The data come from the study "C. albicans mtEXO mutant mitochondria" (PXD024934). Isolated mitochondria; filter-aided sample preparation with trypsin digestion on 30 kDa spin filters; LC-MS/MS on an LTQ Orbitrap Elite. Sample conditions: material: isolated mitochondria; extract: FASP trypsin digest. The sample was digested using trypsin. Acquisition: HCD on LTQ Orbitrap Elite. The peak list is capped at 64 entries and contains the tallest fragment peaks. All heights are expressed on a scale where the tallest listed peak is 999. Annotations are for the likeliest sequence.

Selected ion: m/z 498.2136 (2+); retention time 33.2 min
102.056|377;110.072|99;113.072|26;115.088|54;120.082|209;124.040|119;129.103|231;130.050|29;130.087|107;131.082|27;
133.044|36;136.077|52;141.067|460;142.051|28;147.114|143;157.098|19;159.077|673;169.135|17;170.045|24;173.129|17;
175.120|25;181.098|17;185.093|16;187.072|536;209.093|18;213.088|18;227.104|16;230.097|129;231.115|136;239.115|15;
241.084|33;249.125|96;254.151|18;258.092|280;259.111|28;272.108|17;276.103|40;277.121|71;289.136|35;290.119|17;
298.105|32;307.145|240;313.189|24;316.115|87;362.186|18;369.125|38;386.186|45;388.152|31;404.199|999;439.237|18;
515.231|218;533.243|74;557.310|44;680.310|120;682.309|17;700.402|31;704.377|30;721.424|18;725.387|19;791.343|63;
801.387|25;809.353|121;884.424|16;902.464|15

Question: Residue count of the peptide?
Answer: It contains 8 residues.

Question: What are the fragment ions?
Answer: y1 +K at 147.114; y2 +C(cam) at 307.145; y3 +P at 404.199; y4 +E at 533.243; y5 +F at 680.310; y6 +E at 809.353; b2 +GE at 187.072; b3 +E at 316.115; y1-18 at 129.103; y1-17 at 130.087; y2-18 at 289.136; y2-17 at 290.119; y3-18 at 386.186; y4-18 at 515.231; y6-18 at 791.343; b3-18 at 298.105; a2 at 159.077; int. EP-18 at 209.093; int. EP at 227.104; int. PC(cam)-28 at 230.097; int. EF-28 at 249.125; int. PC(cam) at 258.092; int. EF-18 at 259.111; int. EF at 277.121; imm. E at 102.056; imm. F at 120.082; imm. C(cam) at 133.044

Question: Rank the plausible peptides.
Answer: {"GEEFEPC(cam)K": 0.99}

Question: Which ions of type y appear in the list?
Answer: y1, y2, y3, y4, y5 and y6.

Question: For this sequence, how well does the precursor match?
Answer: Calculated m/z: 498.2106; error: +6.1 ppm.

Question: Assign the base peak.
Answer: The peak at m/z 404.199 comes from y3, that is, the last 3 residues (PCK), charge 1+.

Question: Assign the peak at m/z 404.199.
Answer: The peak at m/z 404.199 is y3: the last 3 residues (PCK), charge 1+.